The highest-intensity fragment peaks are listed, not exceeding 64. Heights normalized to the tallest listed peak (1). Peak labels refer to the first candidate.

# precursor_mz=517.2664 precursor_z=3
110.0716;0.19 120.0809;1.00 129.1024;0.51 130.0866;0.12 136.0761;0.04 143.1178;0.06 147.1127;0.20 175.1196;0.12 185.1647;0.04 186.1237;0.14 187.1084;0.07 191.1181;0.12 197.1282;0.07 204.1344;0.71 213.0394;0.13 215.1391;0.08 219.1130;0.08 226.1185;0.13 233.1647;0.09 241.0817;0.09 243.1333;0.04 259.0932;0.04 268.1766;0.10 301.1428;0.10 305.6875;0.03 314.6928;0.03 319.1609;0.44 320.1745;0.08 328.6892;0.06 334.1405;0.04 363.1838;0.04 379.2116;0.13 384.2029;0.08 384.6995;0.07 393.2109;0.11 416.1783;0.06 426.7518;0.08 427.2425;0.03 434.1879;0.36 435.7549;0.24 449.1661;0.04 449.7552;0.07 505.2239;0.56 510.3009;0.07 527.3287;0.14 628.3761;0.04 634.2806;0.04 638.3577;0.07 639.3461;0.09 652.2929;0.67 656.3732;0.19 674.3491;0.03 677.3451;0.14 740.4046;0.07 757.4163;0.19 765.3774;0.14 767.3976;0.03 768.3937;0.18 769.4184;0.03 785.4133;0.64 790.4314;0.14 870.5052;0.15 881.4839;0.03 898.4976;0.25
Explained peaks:
120.0809	Imm-F
204.1344	y2
652.2929	y6
785.4133	b6
505.2239	y5
129.1024	y1-H2O
319.1609	y3
434.1879	y4
898.4976	b7
147.1127	y1
656.3732	b5
757.4163	a6
768.3937	b6-NH3
870.5052	a7
527.3287	b4
765.3774	y7
186.1237	y2-H2O
130.0866	y1-NH3
191.1181	internal FA-CO
393.2109	b6++
268.1766	b2-NH3
639.3461	b5-NH3
241.0817	internal EE-H2O
320.1745	b5-NH3++
219.1130	internal FA
384.2029	b6-H2O++
215.1391	internal IE-CO
187.1084	y2-NH3
449.7552	b7++
638.3577	b5-H2O
510.3009	b4-NH3
384.6995	b6-NH3++
416.1783	y4-H2O
328.6892	b5++
628.3761	a5
634.2806	y6-H2O
449.1661	internal FADD
243.1333	internal IE
334.1405	internal FAD
259.0932	internal EE
767.3976	b6-H2O
Peptide: KRIEEELFADDGK
How sure: 99%
Modifications: none; Chemical formula: C67H108N18O24; Monoisotopic mass: 1548.7784 Da; Cleavages seen: 9 of 12; Protein: phosphoenolpyruvate carboxykinase (GTP) (DPMN_174514, A0A9D4E6I1); Position in protein: 638-650; Order not fixed by the main ion series: K1-E4

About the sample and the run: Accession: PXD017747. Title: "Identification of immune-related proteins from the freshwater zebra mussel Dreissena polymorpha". The material is from Dreissena polymorpha. The study looks for immune proteins of the zebra mussel Dreissena polymorpha by exposing pooled hemolymph ex vivo for 4 h to the protozoan Cryptosporidium parvum or to RNA poly I:C (a virus mimic), against unexposed controls. Hemocytes and plasma were analysed separately by label-free shotgun proteomics, with five replicates per condition and compartment. Cleavage enzyme: trypsin. Acquired on Q Exactive HF.